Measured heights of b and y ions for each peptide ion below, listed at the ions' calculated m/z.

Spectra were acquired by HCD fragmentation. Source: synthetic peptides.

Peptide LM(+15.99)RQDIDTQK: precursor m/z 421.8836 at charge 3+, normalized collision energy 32
```text
138.089|1 y2++
147.113|68 y1
188.613|6 y3++
209.118|3 b3++
275.171|10 y2
302.669|2 y5++
330.660|69 b5++
376.219|80 y3
417.228|13 b3
444.716|14 b7++
491.246|100 y4
495.240|8 b8++
502.262|24 y8++
545.286|35 b4
575.780|70 y9++
604.330|38 y5
660.313|56 b5
719.357|12 y6
773.397|8 b6
888.424|2 b7
1003.517|1 y8
```

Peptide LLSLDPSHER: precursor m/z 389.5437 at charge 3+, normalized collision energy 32
```text
175.119|19 y1
227.175|13 b2
264.630|2 y4++
304.162|9 y2
313.156|62 y5++
314.207|10 b3
370.670|27 y6++
427.212|6 y7++
427.292|1 b4
441.220|10 y3
470.728|40 y8++
527.270|6 y9++
528.253|12 y4
542.318|1 b5
625.305|100 y5
740.332|33 y6
853.416|2 y7
940.448|4 y8
```

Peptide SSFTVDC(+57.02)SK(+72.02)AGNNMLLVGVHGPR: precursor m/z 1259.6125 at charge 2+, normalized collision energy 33
```text
175.119|26 y1
272.172|19 y2
329.193|29 y3
466.252|28 y4
622.342|100 y6
721.410|43 y7
834.494|38 y8
947.578|18 y9
1078.619|17 y10
1192.662|13 y11
1363.726|65 y13
1434.763|54 y14
```

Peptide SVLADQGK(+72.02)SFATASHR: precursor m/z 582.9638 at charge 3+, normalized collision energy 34
```text
175.119|38 y1
187.108|64 b2
286.151|2 y5++
300.192|19 b3
312.178|8 y2
371.229|3 b4
399.210|23 y3
438.720|2 y8++
470.247|23 y4
486.256|2 b5
538.778|3 y9++
553.280|2 b10++
567.289|10 y10++
571.295|46 y5
614.314|3 b6
631.318|10 y11++
642.332|51 y6
688.831|15 y12++
724.350|20 y13++
780.892|17 y14++
789.400|38 y7
876.432|100 y8
1076.548|16 y9
1133.570|42 y10
1261.628|4 y11
1376.655|5 y12
```

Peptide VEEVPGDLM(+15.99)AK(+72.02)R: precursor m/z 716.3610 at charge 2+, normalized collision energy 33
```text
175.119|50 y1
229.118|18 b2
358.161|10 b3
375.235|15 y2
593.308|87 y4
706.392|100 y5
726.330|18 b7
839.415|11 b8
```

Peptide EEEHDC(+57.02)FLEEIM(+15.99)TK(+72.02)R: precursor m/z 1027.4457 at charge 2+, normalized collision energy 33
```text
175.119|100 y1
259.092|30 b2
375.235|25 y2
476.283|28 y3
525.194|35 b4
623.318|22 y4
640.221|57 b5
865.445|20 y6
994.487|39 y7
1107.571|40 y8
1254.640|23 y9
```

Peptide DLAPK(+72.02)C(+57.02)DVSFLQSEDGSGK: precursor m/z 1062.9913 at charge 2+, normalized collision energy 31
```text
147.113|15 y1
204.134|13 y2
229.118|83 b2
291.166|3 y3
300.155|21 b3
348.188|22 y4
397.208|3 b4
463.215|37 y5
529.745|3 b9++
592.257|16 y6
597.324|2 b5
627.304|1 y12++
679.289|47 y7
764.833|1 y14++
807.348|21 y8
920.432|18 y9
948.936|18 y17++
971.450|100 b8
989.939|1 b18++
1067.500|19 y10
1154.532|48 y11
1205.551|5 b10
1253.601|20 y12
1368.628|27 y13
```

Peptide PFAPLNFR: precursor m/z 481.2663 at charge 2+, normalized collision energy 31
```text
175.119|12 y1
245.128|79 b2
316.166|27 b3
322.187|3 y2
323.687|19 y5++
359.206|5 y6++
413.218|2 b4
436.230|5 y3
549.314|6 y4
640.345|1 b6
646.367|100 y5
717.404|97 y6
864.473|55 y7
```

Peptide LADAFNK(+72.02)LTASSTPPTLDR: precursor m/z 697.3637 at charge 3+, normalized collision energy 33
```text
175.119|42 y1
185.128|16 b2
300.155|18 b3
301.169|4 y5++
349.695|22 y6++
371.193|3 b4
416.714|4 b7++
601.330|25 y5
632.304|4 b6
646.330|6 b12++
698.383|100 y6
799.431|5 y7
832.420|5 b7
886.463|9 y8
973.495|13 y9
989.000|4 y18++
1044.532|9 y10
1145.580|6 y11
```

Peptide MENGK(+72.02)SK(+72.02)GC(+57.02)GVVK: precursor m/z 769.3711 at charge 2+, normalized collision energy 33
```text
147.113|56 y1
246.181|75 y2
261.090|100 b2
345.250|12 y3
375.133|25 b3
402.271|46 y4
432.155|25 b4
582.308|11 y10++
619.323|35 y6
632.271|10 b5
719.303|7 b6
919.419|4 b7
976.440|4 b8
1163.609|43 y10
```